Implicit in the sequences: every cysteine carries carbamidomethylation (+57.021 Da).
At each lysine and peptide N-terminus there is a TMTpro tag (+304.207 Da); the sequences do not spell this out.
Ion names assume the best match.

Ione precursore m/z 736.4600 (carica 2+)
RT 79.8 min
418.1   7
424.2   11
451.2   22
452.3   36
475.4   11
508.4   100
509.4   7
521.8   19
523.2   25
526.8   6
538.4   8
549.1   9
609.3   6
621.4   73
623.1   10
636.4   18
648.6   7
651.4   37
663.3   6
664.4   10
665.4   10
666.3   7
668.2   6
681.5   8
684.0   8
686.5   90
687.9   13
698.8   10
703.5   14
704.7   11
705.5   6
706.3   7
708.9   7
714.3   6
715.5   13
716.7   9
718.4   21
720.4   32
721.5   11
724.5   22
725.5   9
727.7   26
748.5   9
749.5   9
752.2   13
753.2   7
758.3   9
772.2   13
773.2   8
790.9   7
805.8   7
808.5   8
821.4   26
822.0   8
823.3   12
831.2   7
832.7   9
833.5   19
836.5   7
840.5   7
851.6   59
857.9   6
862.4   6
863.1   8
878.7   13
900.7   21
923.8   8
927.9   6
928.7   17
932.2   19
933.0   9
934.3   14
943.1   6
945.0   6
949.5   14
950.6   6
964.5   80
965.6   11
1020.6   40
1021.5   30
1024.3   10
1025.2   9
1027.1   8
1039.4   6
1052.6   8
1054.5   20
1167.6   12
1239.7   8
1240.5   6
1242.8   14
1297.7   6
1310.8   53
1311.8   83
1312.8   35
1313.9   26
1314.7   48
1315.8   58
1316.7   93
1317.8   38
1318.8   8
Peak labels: [(451.2, "y1"), (508.4, "y2"), (621.4, "y3"), (720.4, "y4"), (821.4, "y5"), (949.5, "y6"), (475.4, "y6^2+"), (1020.6, "y7"), (452.3, "b1"), (523.2, "b2"), (651.4, "b3"), (752.2, "b4"), (851.6, "b5"), (964.5, "b6"), (833.5, "b5-H2O"), (424.2, "a1"), (727.7, "parent-H2O^2+"), (509.4, "y2 isotope"), (721.5, "y4 isotope"), (753.2, "b4 isotope"), (950.6, "y6 isotope"), (965.6, "b6 isotope")]
Sequence: FAQTVIGK
Estimated confidence: 99%
Mods: only the fixed ones
Molecular formula: C56[13C]14H116N12[15N]4O17
Mass error: -0.1 ppm
Bond coverage: 7 of 7
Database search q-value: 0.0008
Source protein: Peroxisomal bifunctional enzyme (Ehhadh, Q9DBM2)
Location: 182-189
Organism: Mus musculus
Neutral mass: 1470.905 Da
Residues the ladder does not order: none

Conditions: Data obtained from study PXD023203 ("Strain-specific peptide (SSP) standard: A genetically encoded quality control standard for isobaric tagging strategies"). The sample was taken from Mus musculus. Conditions of this sample: material: liver; mixed channels: liver from 8 mouse strains (129S1/SvImJ, A/J, C57BL/6J, CAST/EiJ, NOD/ShiLtJ, NZO/HlLtJ, PWK/PhJ, WSB/EiJ). Peptides were generated by digestion with trypsin. Instrument = Orbitrap Eclipse; fragmentation = CID. Fragment tolerance: 0.5 m/z.